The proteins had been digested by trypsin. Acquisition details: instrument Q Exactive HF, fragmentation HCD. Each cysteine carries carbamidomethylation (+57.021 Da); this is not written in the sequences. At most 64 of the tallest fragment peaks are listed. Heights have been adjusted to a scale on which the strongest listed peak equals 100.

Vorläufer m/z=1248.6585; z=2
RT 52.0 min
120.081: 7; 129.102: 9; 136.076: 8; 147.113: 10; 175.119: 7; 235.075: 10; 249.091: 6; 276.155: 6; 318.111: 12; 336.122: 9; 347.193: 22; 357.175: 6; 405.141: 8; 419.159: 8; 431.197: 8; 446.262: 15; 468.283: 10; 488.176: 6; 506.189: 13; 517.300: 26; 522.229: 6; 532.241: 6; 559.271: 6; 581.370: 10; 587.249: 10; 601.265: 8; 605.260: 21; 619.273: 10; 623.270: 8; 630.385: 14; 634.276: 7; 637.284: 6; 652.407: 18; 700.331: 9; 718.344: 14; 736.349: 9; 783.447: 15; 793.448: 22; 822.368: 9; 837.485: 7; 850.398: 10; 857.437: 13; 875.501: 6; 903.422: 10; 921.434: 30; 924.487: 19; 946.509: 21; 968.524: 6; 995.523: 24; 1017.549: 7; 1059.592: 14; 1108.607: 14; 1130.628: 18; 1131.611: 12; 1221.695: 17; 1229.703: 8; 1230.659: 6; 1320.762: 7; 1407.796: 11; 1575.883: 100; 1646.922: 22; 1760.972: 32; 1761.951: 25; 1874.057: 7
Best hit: VSTSM(ox)TINAPASVLLAMYIAVAEK
Probability: 0.99
Formula: C110H186N26O35S2; Precursor mass error: +0.4 ppm; Matched intensity: 67%; Bond coverage: 18 of 23; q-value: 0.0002; Measured neutral mass: 2495.302 Da; Residues the ladder does not order: V1-M5, P10-A11
Ions assigned:
- y_1, 147.113
- y_2, 276.155
- y_3, 347.193
- y_4, 446.262
- y_5, 517.300
- y_6, 630.385
- y_7, 793.448
- y_8, 924.487
- y_9, 995.523
- y_10, 1108.607
- y_11, 1221.695
- y_12, 1320.762
- y_13, 1407.796
- y_15, 1575.883
- y_16, 1646.922
- y_17, 1760.972
- y_18, 1874.057
- b_5, 522.229
- b_6, 623.270
- b_7, 736.349
- b_8, 850.398
- b_9, 921.434
- y_1-H2O, 129.102
- b_4-H2O, 357.175
- b_6-CH4SO, 559.271
- b_6-H2O, 605.260
- b_7-H2O, 718.344
- b_9-CH4SO, 857.437
- b_9-H2O, 903.422
- internal SM(ox), 235.075
- internal M(ox)T, 249.091
- internal TSM(ox)-H2O, 318.111
- internal TSM(ox), 336.122
- internal PASVL, 468.283
- internal PASVLL, 581.370
- imm Y, 136.076